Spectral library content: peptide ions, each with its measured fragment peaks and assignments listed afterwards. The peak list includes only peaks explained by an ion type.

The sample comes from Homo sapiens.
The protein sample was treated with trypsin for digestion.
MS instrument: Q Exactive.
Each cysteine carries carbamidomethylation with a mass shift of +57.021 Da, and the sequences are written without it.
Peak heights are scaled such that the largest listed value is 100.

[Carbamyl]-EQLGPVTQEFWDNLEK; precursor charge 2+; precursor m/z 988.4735
169.133  2 [internal-PV-CO]
173.056  3 [b1]
197.128  1 [internal-PV]
276.156  1 [y2]
299.173  1 [internal-QLG]
301.114  19 [b2]
359.153  1 [internal-TQE]
386.202  1 [a3]
389.238  1 [y3]
396.190  1 [b3-H2O]
414.199  9 [b3]
471.218  2 [b4]
503.281  8 [y4]
618.307  12 [y5]
804.388  17 [y6]
951.459  31 [y7]
1080.498  27 [y8]
1208.560  25 [y9]
1309.615  100 [y10]
1505.724  68 [y12]
1562.747  98 [y13]
Confidence: fairly confident

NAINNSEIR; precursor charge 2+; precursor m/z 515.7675
158.092  5 [a2]
175.119  3 [y1]
186.087  5 [b2]
217.081  1 [internal-SE]
288.203  5 [y2]
299.171  3 [b3]
504.278  5 [y4]
618.322  10 [y5]
715.339  16 [y6-NH3]
732.363  100 [y6]
845.447  66 [y7]
Confidence: confident

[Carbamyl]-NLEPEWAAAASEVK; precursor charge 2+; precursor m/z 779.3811
158.056  2 [b1]
227.103  1 [internal-EP]
271.140  4 [b2]
462.254  1 [y4]
484.219  2 [internal-PEWA]
533.293  3 [y5]
579.793  3 [y11++]
604.330  3 [y6]
626.293  2 [internal-PEWAAA]
675.368  7 [y7]
746.405  7 [y8]
932.481  17 [y9]
1158.578  100 [y11]
Confidence: fairly confident